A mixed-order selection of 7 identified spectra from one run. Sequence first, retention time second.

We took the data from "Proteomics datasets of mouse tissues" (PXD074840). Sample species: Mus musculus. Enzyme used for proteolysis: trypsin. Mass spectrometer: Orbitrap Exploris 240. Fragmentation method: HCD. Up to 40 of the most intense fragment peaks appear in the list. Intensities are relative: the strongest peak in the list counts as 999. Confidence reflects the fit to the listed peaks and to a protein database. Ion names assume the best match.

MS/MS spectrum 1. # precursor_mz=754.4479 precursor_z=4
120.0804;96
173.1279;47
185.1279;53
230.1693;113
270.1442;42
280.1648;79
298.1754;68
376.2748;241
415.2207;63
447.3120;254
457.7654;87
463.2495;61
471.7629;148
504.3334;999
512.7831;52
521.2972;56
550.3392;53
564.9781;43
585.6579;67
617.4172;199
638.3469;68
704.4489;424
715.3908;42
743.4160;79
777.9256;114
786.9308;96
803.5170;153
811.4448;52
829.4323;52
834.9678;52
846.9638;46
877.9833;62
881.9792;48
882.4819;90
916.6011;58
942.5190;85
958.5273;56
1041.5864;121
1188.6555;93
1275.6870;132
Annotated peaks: 376.27 is y1+, 447.31 is y2+, 504.33 is y3+, 617.42 is y4+, 704.45 is y5+, 803.52 is y6+, 916.60 is y7+, 715.39 is b4+, 829.43 is b5+, 415.22 is b5++, 942.52 is b6+, 471.76 is b6++, 1041.59 is b7+, 521.30 is b7++, 1188.66 is b8+, 1275.69 is b9+, 638.35 is b9++, 743.42 is b11++, 786.93 is b12++, 463.25 is b6-NH3++, 512.78 is b7-NH3++, 777.93 is b12-H2O++, 834.97 is b13-NH3++, 877.98 is b14-H2O++, 185.13 is int AL, 280.16 is int SPL-H2O, 298.18 is int SPL, 120.08 is immonium F, 230.17 is intact tag
Proposed sequence: NQDK(tmt)NIVFSPLSISAALALVSLGAK(tmt)
Certainty: 99%
Eluted at 94.4 min

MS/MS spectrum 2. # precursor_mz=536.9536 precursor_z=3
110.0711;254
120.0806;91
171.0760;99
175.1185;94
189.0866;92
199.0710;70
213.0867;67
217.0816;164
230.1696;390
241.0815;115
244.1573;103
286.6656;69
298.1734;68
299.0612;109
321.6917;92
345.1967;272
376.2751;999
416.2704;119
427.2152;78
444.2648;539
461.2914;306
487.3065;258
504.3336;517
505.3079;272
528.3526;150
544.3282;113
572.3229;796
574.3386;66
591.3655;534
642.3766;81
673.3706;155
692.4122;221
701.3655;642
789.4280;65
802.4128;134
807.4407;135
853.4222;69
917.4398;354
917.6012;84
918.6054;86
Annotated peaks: 376.28 is y1+, 504.33 is y2+, 591.37 is y3+, 692.41 is y4+, 807.44 is y5+, 345.20 is b1+, 444.26 is b2+, 572.32 is b3+, 701.37 is b4+, 802.41 is b5+, 917.44 is b6+, 487.31 is y2-NH3+, 244.16 is y2-NH3++, 574.34 is y3-NH3+, 789.43 is y5-H2O+, 416.27 is a2+, 544.33 is a3+, 673.37 is a4+, 171.08 is int TS-H2O, 189.09 is int TS, 199.07 is int TD-H2O, 217.08 is int TD, 230.17 is intact tag
Proposed sequence: (tmt)-DVQETDTSQK(tmt)
Certainty: 99%
Eluted at 23.2 min

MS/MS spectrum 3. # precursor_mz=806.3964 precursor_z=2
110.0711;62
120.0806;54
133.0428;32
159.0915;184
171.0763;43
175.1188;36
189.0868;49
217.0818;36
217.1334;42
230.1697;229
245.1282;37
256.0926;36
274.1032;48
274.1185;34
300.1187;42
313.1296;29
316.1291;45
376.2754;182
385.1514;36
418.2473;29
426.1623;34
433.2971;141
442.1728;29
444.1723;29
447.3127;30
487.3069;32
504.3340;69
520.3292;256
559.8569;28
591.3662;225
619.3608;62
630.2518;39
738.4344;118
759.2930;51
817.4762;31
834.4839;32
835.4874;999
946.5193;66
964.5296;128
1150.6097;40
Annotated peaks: 376.28 is y1+, 433.30 is y2+, 520.33 is y3+, 591.37 is y4+, 738.43 is y5+, 835.49 is y6+, 418.25 is y6++, 964.53 is y7+, 1150.61 is y8+, 189.09 is b2+, 817.48 is y6-H2O+, 946.52 is y7-H2O+, 171.08 is b2-H2O+, 300.12 is b3-H2O+, 444.17 is b5-H2O+, 630.25 is b6-H2O+, 759.29 is b7-H2O+, 217.08 is int SE, 217.13 is int PF-CO, 245.13 is int PF, 256.09 is int SEG-H2O, 274.10 is int SEG, 274.12 is int SW, 316.13 is int WE, 120.08 is immonium F, 159.09 is immonium W, 230.17 is intact tag
Proposed sequence: TSEGSWEPFASGK(tmt)
Certainty: 99%
Eluted at 46.3 min

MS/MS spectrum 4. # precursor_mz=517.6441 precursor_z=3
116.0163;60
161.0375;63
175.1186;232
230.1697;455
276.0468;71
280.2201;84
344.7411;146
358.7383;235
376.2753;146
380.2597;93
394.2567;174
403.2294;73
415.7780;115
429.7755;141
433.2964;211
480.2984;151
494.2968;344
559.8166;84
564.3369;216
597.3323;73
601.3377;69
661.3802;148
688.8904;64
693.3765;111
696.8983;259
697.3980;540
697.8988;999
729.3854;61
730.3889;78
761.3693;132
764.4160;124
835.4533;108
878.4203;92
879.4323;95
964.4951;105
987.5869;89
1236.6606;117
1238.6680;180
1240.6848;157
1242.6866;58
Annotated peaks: 376.28 is y1+, 433.30 is y2+, 564.34 is y3+, 693.38 is y4+, 764.42 is y5+, 835.45 is y6+, 964.50 is y7+, 358.74 is b2++, 394.26 is b3++, 429.78 is b4++, 987.59 is b5+, 494.30 is b5++, 559.82 is b6++, 230.17 is intact tag
Proposed sequence: (tmt)-K(tmt)EAAEMGK(tmt)
Certainty: 99%
Eluted at 27.9 min

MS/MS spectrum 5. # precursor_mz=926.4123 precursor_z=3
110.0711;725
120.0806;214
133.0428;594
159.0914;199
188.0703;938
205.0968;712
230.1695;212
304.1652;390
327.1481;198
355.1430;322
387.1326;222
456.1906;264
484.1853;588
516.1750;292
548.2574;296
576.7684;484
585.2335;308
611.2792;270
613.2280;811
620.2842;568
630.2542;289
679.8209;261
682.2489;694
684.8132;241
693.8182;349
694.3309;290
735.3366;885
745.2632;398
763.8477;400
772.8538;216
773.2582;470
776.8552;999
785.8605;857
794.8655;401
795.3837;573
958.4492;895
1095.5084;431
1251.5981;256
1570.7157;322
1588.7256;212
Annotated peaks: 205.10 is y1+, 304.17 is y2+, 795.38 is b4+, 958.45 is b5+, 1095.51 is b6+, 548.26 is b6++, 576.77 is b7++, 620.28 is b8++, 693.82 is b9++, 1588.73 is b11+, 794.87 is b11++, 611.28 is b8-H2O++, 684.81 is b9-H2O++, 735.34 is b10-H2O++, 1570.72 is b11-H2O+, 785.86 is b11-H2O++, 355.14 is int PPC(cam), 387.13 is int PC(cam)E, 456.19 is int TPPC(cam), 484.19 is int PPC(cam)E, 516.18 is int PC(cam)EE, 613.23 is int PPC(cam)EE, 773.26 is int PPC(cam)EEC(cam), 110.07 is immonium H, 120.08 is immonium F, 133.04 is immonium C(cam), 159.09 is immonium W, 230.17 is intact tag
Proposed sequence: (tmt)-DYWTYHGSFTTPPC(cam)EEC(cam)IVW
Certainty: 99%
Eluted at 69.2 min

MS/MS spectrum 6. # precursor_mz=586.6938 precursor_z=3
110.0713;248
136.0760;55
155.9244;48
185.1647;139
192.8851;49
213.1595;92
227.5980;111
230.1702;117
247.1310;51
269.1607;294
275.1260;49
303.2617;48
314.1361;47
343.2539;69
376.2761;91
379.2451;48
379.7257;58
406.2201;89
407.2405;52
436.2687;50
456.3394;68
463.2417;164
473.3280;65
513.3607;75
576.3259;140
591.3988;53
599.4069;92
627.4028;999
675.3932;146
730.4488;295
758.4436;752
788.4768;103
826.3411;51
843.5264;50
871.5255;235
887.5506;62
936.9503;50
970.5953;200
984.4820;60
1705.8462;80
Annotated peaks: 269.16 is y2+, 406.22 is y3+, 463.24 is y4+, 576.33 is y5+, 675.39 is y6+, 788.48 is y7+, 887.55 is y8+, 343.25 is b1+, 456.34 is b2+, 513.36 is b3+, 627.40 is b4+, 758.44 is b5+, 871.53 is b6+, 970.60 is b7+, 599.41 is a4+, 730.45 is a5+, 185.16 is int IV-CO, 213.16 is int IV, 247.13 is int HH-CO, 275.13 is int HH, 407.24 is int VLGH, 110.07 is immonium H, 230.17 is intact tag
Proposed sequence: (tmt)-LLGNMIVIVLGHHL
Certainty: 99%
Eluted at 92.1 min

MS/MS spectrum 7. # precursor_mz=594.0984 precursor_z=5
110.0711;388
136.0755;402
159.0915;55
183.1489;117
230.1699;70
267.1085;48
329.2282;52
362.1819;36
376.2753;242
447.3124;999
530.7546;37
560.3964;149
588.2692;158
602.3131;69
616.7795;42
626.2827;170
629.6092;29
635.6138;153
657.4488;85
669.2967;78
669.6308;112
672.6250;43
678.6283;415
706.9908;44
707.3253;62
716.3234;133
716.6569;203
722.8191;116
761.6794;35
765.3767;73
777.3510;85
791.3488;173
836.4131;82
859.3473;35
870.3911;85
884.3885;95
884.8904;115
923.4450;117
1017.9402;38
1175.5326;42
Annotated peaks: 376.28 is y1+, 447.31 is y2+, 560.40 is y3+, 657.45 is y4+, 329.23 is y4++, 602.31 is b3+, 765.38 is b4+, 836.41 is b5+, 923.45 is b6+, 530.75 is b7++, 1175.53 is b8+, 588.27 is b8++, 616.78 is b9++, 722.82 is b11++, 791.35 is b12++, 884.39 is b13++, 635.61 is b14+++, 678.63 is b15+++, 716.32 is b16+++, 267.11 is int HE, 110.07 is immonium H, 136.08 is immonium Y, 159.09 is immonium W, 230.17 is intact tag, 716.66 is b16+++ isotope, 884.89 is b13++ isotope
Proposed sequence: (tmt)-EWGYASHN(deam)GPDHWHELYPIAK(tmt)
Certainty: 99%
Eluted at 52.0 min